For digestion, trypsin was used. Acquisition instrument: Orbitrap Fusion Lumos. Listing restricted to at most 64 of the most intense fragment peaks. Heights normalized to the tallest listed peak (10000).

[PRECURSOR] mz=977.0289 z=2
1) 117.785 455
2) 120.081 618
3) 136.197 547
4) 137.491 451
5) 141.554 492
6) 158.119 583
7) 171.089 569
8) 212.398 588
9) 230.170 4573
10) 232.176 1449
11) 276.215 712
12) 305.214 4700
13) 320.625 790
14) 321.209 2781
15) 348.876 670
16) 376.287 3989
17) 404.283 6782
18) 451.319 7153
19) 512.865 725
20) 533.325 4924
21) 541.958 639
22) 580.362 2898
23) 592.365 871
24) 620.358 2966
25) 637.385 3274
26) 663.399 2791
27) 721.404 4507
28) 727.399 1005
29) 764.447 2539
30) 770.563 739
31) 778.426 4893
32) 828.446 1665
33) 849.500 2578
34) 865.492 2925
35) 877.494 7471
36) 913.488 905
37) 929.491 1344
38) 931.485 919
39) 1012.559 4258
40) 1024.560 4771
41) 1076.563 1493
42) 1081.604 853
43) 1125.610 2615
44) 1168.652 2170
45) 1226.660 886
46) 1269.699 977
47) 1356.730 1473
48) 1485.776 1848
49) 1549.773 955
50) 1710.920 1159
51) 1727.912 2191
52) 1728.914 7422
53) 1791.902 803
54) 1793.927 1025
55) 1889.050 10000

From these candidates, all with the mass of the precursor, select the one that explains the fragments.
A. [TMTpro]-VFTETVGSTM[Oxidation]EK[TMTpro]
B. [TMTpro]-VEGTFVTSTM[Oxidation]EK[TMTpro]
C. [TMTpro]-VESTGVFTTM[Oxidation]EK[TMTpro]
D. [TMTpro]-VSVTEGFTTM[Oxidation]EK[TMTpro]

Option: C; peptide: [TMTpro]-VESTGVFTTM[Oxidation]EK[TMTpro]. Matched b and y ions: 8 for A, 9 for B, 16 for C and 12 for D.

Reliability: firm, 99%
Identified fragments: 451.319 y1+ | 580.362 y2+ | 727.399 y3+ | 828.446 y4+ | 929.491 y5+ | 1076.563 y6+ | 1549.773 y11+ | 404.283 b1+ | 533.325 b2+ | 620.358 b3+ | 721.404 b4+ | 778.426 b5+ | 877.494 b6+ | 1024.560 b7+ | 1125.610 b8+ | 1226.660 b9+ | 663.399 y3-CH4SO+ | 764.447 y4-CH4SO+ | 865.492 y5-CH4SO+ | 1012.559 y6-CH4SO+ | 1168.652 y8-CH4SO+ | 1269.699 y9-CH4SO+ | 1356.730 y10-CH4SO+ | 1485.776 y11-CH4SO+ | 376.287 a1+ | 592.365 a3+ | 849.500 a6+ | 120.081 F immonium | 305.214 intact tag